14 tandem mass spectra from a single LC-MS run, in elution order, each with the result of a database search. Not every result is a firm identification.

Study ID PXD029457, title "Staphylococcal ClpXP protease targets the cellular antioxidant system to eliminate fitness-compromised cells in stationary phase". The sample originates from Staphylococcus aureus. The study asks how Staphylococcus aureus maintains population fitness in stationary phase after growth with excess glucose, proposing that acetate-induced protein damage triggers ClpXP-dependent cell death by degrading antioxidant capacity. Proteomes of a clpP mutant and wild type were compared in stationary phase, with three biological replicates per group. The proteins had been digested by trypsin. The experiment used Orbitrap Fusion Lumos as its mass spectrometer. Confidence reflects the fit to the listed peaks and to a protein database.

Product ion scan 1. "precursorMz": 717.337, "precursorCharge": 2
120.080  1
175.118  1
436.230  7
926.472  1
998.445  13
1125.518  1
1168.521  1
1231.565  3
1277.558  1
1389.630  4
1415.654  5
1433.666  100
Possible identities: {"FTGEVEVVDGGFR plus a sodium ion in place of a proton (+21.982 Da), site not determined": 0.40, "something unlisted": 0.60}
Ion assignments: Imm-F 120.080 | y1+ 175.118 | y4+ 436.230 | b9+ 998.445 | y11-NH3+ 1168.521 | precursor+ 1433.666

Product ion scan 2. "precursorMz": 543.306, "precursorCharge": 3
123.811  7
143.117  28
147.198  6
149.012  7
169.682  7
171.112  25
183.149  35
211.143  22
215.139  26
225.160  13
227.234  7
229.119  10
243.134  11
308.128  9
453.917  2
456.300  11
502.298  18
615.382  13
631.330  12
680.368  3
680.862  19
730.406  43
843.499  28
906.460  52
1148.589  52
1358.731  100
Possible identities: {"GLVPIIEPEVNINAK and a sodium ion in place of a proton (+21.982 Da), position not fixed by the fragments": 0.40, "something unlisted": 0.60}
Ion assignments: a2+ 143.117 | b2+ 171.112 | int PI-CO 183.149 | int PI 211.143 | int IE-CO 215.139 | int IE 243.134 | y11++ 631.330 | y8+ 906.460 | y10+ 1148.589 | y12+ 1358.731

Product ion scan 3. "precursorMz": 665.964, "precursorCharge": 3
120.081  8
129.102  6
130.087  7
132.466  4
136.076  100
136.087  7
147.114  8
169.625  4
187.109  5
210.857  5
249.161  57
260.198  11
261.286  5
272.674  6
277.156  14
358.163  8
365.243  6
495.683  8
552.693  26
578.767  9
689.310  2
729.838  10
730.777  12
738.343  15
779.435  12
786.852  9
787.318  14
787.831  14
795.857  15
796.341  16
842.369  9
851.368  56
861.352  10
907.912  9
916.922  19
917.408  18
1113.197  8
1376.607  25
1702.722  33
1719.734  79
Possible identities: {"YLEDVSDEDIINYEIK with a calcium ion in place of two protons (+37.947 Da); the site is not settled": 0.90}
Ion assignments: y1-H2O+ 129.102 | y1-NH3+ 130.087 | Imm-Y 136.076 | y1+ 147.114 | int VS 187.109 | a2+ 249.161 | y2+ 260.198 | b2+ 277.156 | int LED 358.163 | b6-H2O+ 689.310 | y12-NH3++ 729.838 | y12++ 738.343 | y6+ 779.435 | y13-H2O++ 786.852 | y13++ 795.857 | y14-H2O++ 851.368 | y15-H2O++ 907.912 | y15++ 916.922 | y11+ 1376.607 | y14-NH3+ 1702.722 | y14+ 1719.734

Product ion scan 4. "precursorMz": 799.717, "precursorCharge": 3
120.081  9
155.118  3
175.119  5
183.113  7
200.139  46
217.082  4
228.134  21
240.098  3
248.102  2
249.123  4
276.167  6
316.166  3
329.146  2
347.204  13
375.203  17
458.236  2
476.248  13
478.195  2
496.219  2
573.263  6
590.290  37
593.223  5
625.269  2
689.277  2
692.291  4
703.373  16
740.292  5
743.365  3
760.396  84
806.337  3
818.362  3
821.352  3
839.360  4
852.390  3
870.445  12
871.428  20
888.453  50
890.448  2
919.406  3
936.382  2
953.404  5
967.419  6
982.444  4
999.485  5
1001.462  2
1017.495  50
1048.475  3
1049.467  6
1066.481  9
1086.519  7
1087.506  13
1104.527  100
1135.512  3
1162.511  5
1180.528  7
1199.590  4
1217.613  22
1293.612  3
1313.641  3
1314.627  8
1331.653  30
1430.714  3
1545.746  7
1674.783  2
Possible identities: {"NLFTGW[+3.9949]EDVNLSEQGINEATR": 0.85, "something unlisted": 0.15}
Calculated monoisotopic mass: 2396.1244 Da | Matched intensity: 89% | Backbone bonds with an ion: 17 of 20
Ion assignments: Imm-F 120.081 | y1+ 175.119 | a2+ 200.139 | int SE 217.082 | b2+ 228.134 | int GW[+3.9949] 248.102 | int FT 249.123 | y2+ 276.167 | int DVN 329.146 | y3+ 347.204 | b3+ 375.203 | b4-H2O+ 458.236 | b4+ 476.248 | int TGW[+3.9949]E 478.195 | int FTGW[+3.9949] 496.219 | y5-NH3+ 573.263 | y5+ 590.290 | y6+ 703.373 | y7-NH3+ 743.365 | y7+ 760.396 | b7+ 852.390 | y8-H2O+ 870.445 | y8-NH3+ 871.428 | y8+ 888.453 | b8+ 967.419 | y9-H2O+ 999.485 | y9+ 1017.495 | b9-H2O+ 1048.475 | b9+ 1066.481 | y10-H2O+ 1086.519 | y10-NH3+ 1087.506 | y10+ 1104.527 | b10-H2O+ 1162.511 | b10+ 1180.528 | y11+ 1217.613 | b11+ 1293.612 | y12-H2O+ 1313.641 | y12-NH3+ 1314.627 | y12+ 1331.653 | y13+ 1430.714 | y14+ 1545.746 | y15+ 1674.783

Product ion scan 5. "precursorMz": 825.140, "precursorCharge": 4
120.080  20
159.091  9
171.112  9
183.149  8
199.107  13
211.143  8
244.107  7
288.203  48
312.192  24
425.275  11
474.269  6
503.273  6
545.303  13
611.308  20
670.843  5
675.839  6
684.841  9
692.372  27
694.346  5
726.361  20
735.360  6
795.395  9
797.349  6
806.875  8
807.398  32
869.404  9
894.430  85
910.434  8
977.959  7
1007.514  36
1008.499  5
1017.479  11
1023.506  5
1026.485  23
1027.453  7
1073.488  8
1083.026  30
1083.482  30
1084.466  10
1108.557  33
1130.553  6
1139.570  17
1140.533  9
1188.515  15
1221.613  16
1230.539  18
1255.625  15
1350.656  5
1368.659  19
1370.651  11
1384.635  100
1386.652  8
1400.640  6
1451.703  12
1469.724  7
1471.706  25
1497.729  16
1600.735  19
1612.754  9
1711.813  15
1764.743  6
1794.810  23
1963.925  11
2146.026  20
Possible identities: {"TIH[+57.0215]EGTGAGSDFLGWVDLPVDYDKEEFSR": 0.25, "something unlisted": 0.75}
Ion assignments: Imm-F 120.080 | Imm-W 159.091 | y6+ 795.395 | y13++ 806.875 | y7+ 910.434 | y16++ 977.959 | y8+ 1073.488 | y9+ 1188.515 | b12+ 1230.539 | y11+ 1384.635 | b14+ 1400.640 | y12+ 1497.729 | y13+ 1612.754 | y14+ 1711.813

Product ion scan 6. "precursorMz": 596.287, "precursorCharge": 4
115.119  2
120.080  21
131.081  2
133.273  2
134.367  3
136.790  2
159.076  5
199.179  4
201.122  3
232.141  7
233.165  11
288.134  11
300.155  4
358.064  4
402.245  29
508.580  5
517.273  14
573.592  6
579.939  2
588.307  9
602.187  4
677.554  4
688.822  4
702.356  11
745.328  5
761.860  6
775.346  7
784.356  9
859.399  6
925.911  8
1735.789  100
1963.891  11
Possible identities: {"GTFIIDPDGVVQASEINADGIGR and a calcium ion in place of two protons (+37.947 Da), position not fixed by the fragments": 0.40, "something unlisted": 0.60}
Ion assignments: Imm-F 120.080 | a2+ 131.081 | b2+ 159.076 | y2+ 232.141 | b3-H2O+ 288.134 | y4+ 402.245 | y5+ 517.273 | y6+ 588.307 | y7+ 702.356 | y17-H2O++ 859.399 | y18++ 925.911 | y17+ 1735.789 | y19+ 1963.891

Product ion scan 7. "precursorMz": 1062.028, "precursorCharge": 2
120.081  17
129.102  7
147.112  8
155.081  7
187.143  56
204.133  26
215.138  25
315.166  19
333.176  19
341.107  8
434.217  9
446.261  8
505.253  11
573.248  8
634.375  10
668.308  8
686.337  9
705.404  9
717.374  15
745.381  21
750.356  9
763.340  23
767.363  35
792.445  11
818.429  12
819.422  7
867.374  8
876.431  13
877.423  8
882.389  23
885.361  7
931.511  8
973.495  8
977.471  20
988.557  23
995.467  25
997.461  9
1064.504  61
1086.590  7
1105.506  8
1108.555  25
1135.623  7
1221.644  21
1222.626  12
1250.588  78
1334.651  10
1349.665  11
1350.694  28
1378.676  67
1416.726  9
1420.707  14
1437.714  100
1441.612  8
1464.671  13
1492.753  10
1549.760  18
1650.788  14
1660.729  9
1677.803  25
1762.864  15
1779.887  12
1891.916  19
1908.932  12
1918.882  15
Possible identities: {"TIEDNLSELILDGNQIEGK, carrying a sodium ion in place of a proton (+21.982 Da) at an undetermined site": 0.90}
Ion assignments: y1-H2O+ 129.102 | y1+ 147.112 | a2+ 187.143 | y2+ 204.133 | b2+ 215.138 | y3-H2O+ 315.166 | y3+ 333.176 | y4+ 446.261 | b5+ 573.248 | b6+ 686.337 | y7+ 745.381 | y8+ 882.389 | y9-H2O+ 977.471 | y9+ 995.467 | y10+ 1108.555 | y11+ 1221.644 | y12+ 1350.694 | b12+ 1378.676 | y13-NH3+ 1420.707 | y13+ 1437.714 | b14+ 1549.760 | b15+ 1677.803 | y16-NH3+ 1762.864 | y16+ 1779.887 | y17-NH3+ 1891.916 | y17+ 1908.932

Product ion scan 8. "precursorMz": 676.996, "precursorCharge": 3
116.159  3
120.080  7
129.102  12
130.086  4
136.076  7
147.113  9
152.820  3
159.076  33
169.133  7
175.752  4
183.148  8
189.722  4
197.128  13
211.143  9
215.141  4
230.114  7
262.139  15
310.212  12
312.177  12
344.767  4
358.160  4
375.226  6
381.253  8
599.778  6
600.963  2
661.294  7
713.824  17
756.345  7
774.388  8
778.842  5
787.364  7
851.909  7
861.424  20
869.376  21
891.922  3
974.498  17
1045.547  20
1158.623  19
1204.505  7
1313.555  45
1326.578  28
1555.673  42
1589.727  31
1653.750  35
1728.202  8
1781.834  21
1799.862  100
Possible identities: {"TGAPLVYELTDDLEVIDK and a calcium ion in place of two protons (+37.947 Da), position not fixed by the fragments": 0.90}
Ion assignments: y1-H2O+ 129.102 | y1-NH3+ 130.086 | Imm-Y 136.076 | y1+ 147.113 | b2+ 159.076 | int PL-CO 183.148 | int PL 211.143 | b3+ 230.114 | y2+ 262.139 | int PLV 310.212 | y3+ 375.226 | y10++ 599.778 | y14++ 851.909 | y15-NH3++ 891.922 | b10+ 1045.547 | b12+ 1313.555 | b14+ 1555.673 | y13+ 1589.727 | y15-H2O+ 1781.834 | y15+ 1799.862

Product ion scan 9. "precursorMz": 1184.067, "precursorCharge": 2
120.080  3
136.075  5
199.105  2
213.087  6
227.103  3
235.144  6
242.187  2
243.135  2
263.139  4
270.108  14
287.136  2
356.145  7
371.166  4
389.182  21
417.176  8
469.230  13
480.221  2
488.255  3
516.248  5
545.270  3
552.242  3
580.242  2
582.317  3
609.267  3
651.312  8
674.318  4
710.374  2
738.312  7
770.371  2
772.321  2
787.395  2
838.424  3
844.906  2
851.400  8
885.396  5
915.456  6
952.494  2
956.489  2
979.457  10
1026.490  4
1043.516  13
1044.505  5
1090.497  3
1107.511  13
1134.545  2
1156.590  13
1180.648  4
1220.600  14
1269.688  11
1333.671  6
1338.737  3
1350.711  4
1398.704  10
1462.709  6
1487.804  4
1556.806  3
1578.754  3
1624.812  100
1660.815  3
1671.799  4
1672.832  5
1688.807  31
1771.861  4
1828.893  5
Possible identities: {"VYPN[+0.9840]GFPEELIQQIEEM[+15.9949]TGR": 0.90}
Calculated monoisotopic mass: 2366.1100 Da | Matched intensity: 70% | Backbone bonds with an ion: 12 of 19
Ion assignments: Imm-F 120.080 | Imm-Y 136.075 | a2+ 235.144 | b2+ 263.139 | int PN[+0.9840]G 270.108 | int PEE 356.145 | int PN[+0.9840]GF 417.176 | int PEEL 469.230 | y4+ 480.221 | y5-CH4SO+ 545.270 | int PEELI 582.317 | y5+ 609.267 | int PEELIQ 710.374 | y6+ 738.312 | y13-H2O++ 787.395 | y14++ 844.906 | y7+ 851.400 | y8-CH4SO+ 915.456 | y8+ 979.457 | y9-CH4SO+ 1043.516 | y9-NH3+ 1090.497 | y9+ 1107.511 | y19++ 1134.545 | y10-CH4SO+ 1156.590 | y10+ 1220.600 | y11-CH4SO+ 1269.688 | y11+ 1333.671 | y12+ 1462.709 | y14-CH4SO+ 1624.812 | y14-NH3+ 1671.799 | y14+ 1688.807

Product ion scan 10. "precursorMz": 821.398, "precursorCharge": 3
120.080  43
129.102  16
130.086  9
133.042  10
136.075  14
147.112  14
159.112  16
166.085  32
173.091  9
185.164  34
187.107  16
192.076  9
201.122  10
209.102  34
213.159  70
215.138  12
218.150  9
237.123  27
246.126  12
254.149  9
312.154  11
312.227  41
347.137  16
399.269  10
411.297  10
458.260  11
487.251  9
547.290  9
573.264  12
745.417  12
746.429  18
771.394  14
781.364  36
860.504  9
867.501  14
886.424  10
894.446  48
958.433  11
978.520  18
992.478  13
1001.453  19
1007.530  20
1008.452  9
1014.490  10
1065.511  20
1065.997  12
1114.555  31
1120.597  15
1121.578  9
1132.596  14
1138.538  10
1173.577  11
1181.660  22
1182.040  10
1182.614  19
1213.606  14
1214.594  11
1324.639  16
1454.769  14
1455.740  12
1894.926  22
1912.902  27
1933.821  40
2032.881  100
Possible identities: {"VSFTDEQLIENFNTLQDVLAK plus a calcium ion in place of two protons (+37.947 Da), site not determined": 0.30, "something unlisted": 0.70}
Ion assignments: Imm-F 120.080 | y1-H2O+ 129.102 | y1-NH3+ 130.086 | y1+ 147.112 | a2+ 159.112 | b2+ 187.107 | y2-NH3+ 201.122 | y2+ 218.150 | y17++ 1014.490 | y19++ 1138.538 | y20++ 1182.040 | y16-H2O+ 1894.926 | y16+ 1912.902 | b17+ 2032.881

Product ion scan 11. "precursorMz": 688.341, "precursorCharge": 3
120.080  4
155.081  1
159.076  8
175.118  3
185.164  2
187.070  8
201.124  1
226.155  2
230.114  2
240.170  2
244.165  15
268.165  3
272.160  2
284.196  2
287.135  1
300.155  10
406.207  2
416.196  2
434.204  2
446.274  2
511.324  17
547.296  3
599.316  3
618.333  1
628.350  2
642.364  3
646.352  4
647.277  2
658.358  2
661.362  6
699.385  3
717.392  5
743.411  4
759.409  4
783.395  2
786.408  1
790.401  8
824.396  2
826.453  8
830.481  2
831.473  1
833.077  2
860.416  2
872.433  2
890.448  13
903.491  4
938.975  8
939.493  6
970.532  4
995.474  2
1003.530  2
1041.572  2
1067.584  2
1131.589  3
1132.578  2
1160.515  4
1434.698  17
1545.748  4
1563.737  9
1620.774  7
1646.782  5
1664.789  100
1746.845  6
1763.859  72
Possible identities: {"DALVTEFQSFLENTATVR with a sodium ion in place of a proton (+21.982 Da); the site is not settled": 0.90}
Ion assignments: Imm-F 120.080 | a2+ 159.076 | y1+ 175.118 | b2+ 187.070 | int VT 201.124 | a3+ 272.160 | int ALV 284.196 | int NTA 287.135 | b3+ 300.155 | y4+ 446.274 | y6+ 661.362 | y7+ 790.401 | y14-NH3++ 824.396 | y8+ 903.491 | y16++ 938.975 | b10+ 1160.515 | y13-H2O+ 1545.748 | y13+ 1563.737 | y14-H2O+ 1646.782 | y14+ 1664.789 | y15-NH3+ 1746.845 | y15+ 1763.859

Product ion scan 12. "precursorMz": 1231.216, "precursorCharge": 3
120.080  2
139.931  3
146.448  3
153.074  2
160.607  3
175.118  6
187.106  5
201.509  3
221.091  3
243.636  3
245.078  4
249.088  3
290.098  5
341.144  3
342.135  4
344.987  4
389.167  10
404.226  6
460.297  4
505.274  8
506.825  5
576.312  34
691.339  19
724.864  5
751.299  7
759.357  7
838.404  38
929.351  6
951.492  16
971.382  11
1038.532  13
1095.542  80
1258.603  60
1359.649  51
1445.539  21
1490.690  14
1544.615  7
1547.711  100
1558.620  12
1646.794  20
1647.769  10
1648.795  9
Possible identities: {"N[+0.9840]ASNESFGYTEDEIVSSDVVGMTYGSLFDATQTR": 0.50, "NASN[+0.9840]ESFGYTEDEIVSSDVVGMTYGSLFDATQTR": 0.40}
The doubt is over which residue is modified.
Ion assignments (first sequence): Imm-F 120.080 | y1+ 175.118 | int VS 187.106 | int GY 221.091 | int ED 245.078 | int SSD 290.098 | int VSSD 389.167 | y3+ 404.226 | y4+ 505.274 | y5+ 576.312 | y6+ 691.339 | b7+ 751.299 | y7+ 838.404 | y8+ 951.492 | b9+ 971.382 | y9+ 1038.532 | y10+ 1095.542 | y11+ 1258.603 | y12+ 1359.649 | b13+ 1445.539 | y13+ 1490.690 | y14+ 1547.711 | b14+ 1558.620 | y15+ 1646.794

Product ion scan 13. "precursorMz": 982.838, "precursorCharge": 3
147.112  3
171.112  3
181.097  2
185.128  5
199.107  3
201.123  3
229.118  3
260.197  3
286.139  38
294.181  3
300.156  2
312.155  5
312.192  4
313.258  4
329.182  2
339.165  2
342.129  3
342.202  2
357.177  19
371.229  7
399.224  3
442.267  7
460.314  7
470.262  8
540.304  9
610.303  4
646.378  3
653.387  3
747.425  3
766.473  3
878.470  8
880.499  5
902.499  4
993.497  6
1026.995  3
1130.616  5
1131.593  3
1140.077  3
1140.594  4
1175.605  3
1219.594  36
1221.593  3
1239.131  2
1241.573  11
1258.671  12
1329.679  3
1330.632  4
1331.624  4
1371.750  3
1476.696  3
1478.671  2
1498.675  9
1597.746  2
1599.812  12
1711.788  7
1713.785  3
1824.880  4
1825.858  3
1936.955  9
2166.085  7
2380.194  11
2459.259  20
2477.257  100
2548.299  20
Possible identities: {"LGDLAPTLLDLLNVEQPEDMTGESLIK, carrying a sodium ion in place of a proton (+21.982 Da) at an undetermined site": 0.90}
Ion assignments: y1+ 147.112 | b2+ 171.112 | int PT-H2O 181.097 | int LA 185.128 | int PT 199.107 | int SL 201.123 | int DL 229.118 | y2+ 260.197 | b3+ 286.139 | int PTL-H2O 294.181 | int DLA 300.156 | int PTL 312.192 | int PED 342.129 | int LLD 342.202 | int GDLA 357.177 | a4+ 371.229 | b4+ 399.224 | a5+ 442.267 | y4+ 460.314 | b5+ 470.262 | int PTLLD 540.304 | y11++ 610.303 | y6+ 646.378 | int PTLLDL 653.387 | y7+ 747.425 | y8+ 878.470 | y9+ 993.497 | y18++ 1026.995 | y20++ 1140.077 | y11+ 1219.594 | y22++ 1239.131 | y12-NH3+ 1330.632 | y13+ 1498.675 | y14+ 1597.746 | y15+ 1711.788 | y16+ 1824.880 | y19+ 2166.085 | y21+ 2380.194 | y22-H2O+ 2459.259 | y22+ 2477.257 | y23+ 2548.299

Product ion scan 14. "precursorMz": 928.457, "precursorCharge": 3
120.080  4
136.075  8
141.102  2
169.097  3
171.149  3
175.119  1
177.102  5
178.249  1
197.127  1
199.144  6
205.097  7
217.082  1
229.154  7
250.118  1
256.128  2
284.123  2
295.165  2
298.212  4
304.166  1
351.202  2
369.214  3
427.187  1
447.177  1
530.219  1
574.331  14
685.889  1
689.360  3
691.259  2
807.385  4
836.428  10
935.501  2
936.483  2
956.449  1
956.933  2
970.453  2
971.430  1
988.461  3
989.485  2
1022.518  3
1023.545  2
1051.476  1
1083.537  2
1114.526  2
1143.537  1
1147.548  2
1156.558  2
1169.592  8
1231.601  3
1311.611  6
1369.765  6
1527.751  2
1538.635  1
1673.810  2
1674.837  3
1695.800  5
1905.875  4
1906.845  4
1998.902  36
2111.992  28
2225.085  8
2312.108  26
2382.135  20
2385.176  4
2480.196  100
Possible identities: {"GFVPASLISTDFIEDFSVFDGQTIR plus a sodium ion in place of a proton (+21.982 Da), site not determined": 0.90}
Ion assignments: Imm-F 120.080 | int PA-CO 141.102 | int PA 169.097 | y1+ 175.119 | a2+ 177.102 | int VP 197.127 | b2+ 205.097 | int TD 217.082 | int PAS 256.128 | b3+ 304.166 | int PASL 369.214 | y5+ 574.331 | y6+ 689.360 | y7+ 836.428 | y8+ 935.501 | y16++ 956.449 | y9+ 1022.518 | y20-H2O++ 1147.548 | y20++ 1156.558 | y10+ 1169.592 | y22-H2O++ 1231.601 | y14+ 1695.800 | y17+ 1998.902 | y18+ 2111.992 | y19+ 2225.085 | y20+ 2312.108 | y22+ 2480.196